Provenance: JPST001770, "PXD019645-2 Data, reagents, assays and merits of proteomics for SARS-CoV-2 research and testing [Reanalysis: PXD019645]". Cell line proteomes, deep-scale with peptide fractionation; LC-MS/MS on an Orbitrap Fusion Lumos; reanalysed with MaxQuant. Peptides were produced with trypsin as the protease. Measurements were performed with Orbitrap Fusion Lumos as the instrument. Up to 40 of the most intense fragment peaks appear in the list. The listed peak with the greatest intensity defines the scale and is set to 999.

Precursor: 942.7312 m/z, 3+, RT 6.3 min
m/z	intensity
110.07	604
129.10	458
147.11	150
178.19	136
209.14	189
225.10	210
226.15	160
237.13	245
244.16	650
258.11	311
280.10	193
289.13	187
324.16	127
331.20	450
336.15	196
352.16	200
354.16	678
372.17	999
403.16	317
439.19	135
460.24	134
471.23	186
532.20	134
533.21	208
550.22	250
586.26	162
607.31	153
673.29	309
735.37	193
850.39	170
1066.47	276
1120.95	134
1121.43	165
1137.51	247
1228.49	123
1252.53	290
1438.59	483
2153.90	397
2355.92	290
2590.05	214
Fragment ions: {"110.07": "imm(H)", "129.10": "y1-H2O", "147.11": "y1", "209.14": "internal-HV-CO", "225.10": "internal-SH", "226.15": "y2-H2O", "237.13": "internal-HV", "244.16": "y2", "289.13": "internal-C[Carbamidomethyl]K", "331.20": "y3", "354.16": "b3-H2O", "372.17": "b3", "439.19": "internal-SHVD", "460.24": "y4", "471.23": "b4", "586.26": "b5", "607.31": "y5", "673.29": "b6", "735.37": "y6", "850.39": "y7", "1066.47": "y9", "1120.95": "y20^2", "1137.51": "y10", "1252.53": "y11", "1438.59": "y13", "2153.90": "y19", "2355.92": "y21"}
Top candidate: FSHVDSPNSEC[Carbamidomethyl]KGEDATDDQFESPK, 99%
Modified residues: carbamidomethylation on C11; Theoretical neutral mass: 2825.1722 Da; Precursor mass error: -0.2 ppm; Explained intensity: 77%; Bond coverage: 15 of 24; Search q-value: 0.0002; Measured neutral mass: 2825.172 Da; Residues the ladder does not order: F1-H3, P7-K12, G13-E14, T17-D18